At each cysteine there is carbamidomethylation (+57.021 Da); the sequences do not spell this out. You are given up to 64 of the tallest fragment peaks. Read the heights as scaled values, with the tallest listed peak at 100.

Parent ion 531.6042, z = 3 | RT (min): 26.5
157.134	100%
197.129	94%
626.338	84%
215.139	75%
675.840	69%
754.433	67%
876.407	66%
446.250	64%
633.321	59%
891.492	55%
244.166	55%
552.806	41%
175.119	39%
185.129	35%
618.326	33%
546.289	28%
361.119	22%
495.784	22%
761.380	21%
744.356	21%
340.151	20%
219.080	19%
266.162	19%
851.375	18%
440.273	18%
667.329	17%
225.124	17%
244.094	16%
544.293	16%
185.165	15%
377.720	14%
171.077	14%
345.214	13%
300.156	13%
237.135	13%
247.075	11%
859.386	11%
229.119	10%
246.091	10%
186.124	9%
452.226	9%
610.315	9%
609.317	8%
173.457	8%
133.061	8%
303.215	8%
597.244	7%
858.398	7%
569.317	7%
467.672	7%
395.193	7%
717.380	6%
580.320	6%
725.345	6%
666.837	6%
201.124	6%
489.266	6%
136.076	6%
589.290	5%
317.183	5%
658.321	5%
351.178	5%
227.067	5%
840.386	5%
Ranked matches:
#1 EIDMNVHKGEHKR (confidence 99%)
Modified residues: none; Calculated monoisotopic mass: 1591.7889 Da; Error: +1.2 ppm; Explained intensity: 54%; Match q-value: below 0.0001; Taxon: Fusobacterium nucleatum; Stretches of unproven order: E1-I2
Peak labels:
m/z 175.119: y_1
m/z 186.124: int KG
m/z 201.124: int ID-CO
m/z 215.139: a_2
m/z 219.080: int DM-CO
m/z 225.124: b_2-H2O
m/z 229.119: int ID
m/z 237.135: int VH
m/z 246.091: int MN
m/z 247.075: int DM
m/z 266.162: int HK
m/z 303.215: y_2
m/z 340.151: b_3-H2O
m/z 351.178: int NVH
m/z 361.119: int DMN
m/z 377.720: y_6²⁺
m/z 440.273: y_3
m/z 446.250: y_7²⁺
m/z 452.226: int HKGE
m/z 495.784: y_8²⁺
m/z 544.293: y_9-NH3²⁺
m/z 552.806: y_9²⁺
m/z 569.317: y_4
m/z 609.317: y_5-NH3
m/z 618.326: y_10²⁺
m/z 626.338: y_5
m/z 666.837: y_11-H2O²⁺
m/z 667.329: y_11-NH3²⁺
m/z 675.840: y_11²⁺
m/z 754.433: y_6
m/z 891.492: y_7

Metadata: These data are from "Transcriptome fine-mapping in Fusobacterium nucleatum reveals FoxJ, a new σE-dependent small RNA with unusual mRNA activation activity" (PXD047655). Taxon: Fusobacterium nucleatum subsp. nucleatum ATCC 23726. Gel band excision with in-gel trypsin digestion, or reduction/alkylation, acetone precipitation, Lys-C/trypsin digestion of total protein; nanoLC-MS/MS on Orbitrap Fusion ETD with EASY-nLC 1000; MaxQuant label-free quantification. Recorded for this sample: strain: ATCC 23726; material: cells; genome: NZ_CP028109.1. Digestion protease: trypsin. Fragmentation by HCD; spectra measured on Orbitrap Fusion.